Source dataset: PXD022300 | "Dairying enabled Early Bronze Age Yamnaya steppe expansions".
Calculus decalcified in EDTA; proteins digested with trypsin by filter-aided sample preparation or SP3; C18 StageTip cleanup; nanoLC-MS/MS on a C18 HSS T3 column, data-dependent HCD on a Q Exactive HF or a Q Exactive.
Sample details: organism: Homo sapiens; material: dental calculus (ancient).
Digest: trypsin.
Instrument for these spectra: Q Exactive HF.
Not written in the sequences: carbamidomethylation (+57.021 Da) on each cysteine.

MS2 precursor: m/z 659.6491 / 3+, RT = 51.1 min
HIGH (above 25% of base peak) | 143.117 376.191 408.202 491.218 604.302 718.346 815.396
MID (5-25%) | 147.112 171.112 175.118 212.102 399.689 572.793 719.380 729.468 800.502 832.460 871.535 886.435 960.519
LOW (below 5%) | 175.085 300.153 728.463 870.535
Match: GLSTGLGDEGGFAPNLDSNR, probability 90%
Error: +1.0 ppm
Share of listed intensity explained: 81%
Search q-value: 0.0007
Order not shown by the fragments: G1-L2, S3-F12, S18-N19
Fragment matches: y7 (815.396); y7++ (408.202); y3 (376.191); a2 (143.117); y4 (491.218); y6 (718.346); y5 (604.302); int PN (212.102); y7-NH3++ (399.689); b2 (171.112); y1 (175.118); y8 (886.435)